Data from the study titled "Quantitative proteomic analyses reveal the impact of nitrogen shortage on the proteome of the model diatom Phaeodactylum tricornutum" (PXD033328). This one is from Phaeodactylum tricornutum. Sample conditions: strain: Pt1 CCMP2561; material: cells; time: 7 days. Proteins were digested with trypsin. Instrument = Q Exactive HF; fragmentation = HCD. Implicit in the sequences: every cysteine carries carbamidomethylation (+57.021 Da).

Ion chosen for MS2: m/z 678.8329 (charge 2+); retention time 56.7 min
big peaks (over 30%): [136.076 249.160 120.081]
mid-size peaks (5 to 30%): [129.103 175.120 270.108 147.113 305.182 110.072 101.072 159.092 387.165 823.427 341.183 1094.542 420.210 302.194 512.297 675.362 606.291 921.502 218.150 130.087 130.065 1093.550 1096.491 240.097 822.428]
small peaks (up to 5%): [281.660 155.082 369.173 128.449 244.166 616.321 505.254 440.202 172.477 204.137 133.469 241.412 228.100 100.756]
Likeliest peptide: YIQQFAWDSAK (99%)
Modified residues: none
Theoretical neutral mass: 1355.6510 Da
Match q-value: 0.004
From protein: V-type proton ATPase subunit C (PHATRDRAFT_55482, B7FTS7)
Location: 120-130
Protein's organism: Phaeodactylum tricornutum
Neutral mass: 1355.651 Da
Order not shown by the fragments: Y1-A6
Peak annotations: imm Q at 101.07, imm F at 120.08, y(1)-H2O at 129.10, y(1)-NH3 at 130.09, imm Y at 136.08, y(1) at 147.11, imm W at 159.09, y(2) at 218.15, a(2) at 249.16, y(3) at 305.18, y(4) at 420.21, y(5) at 606.29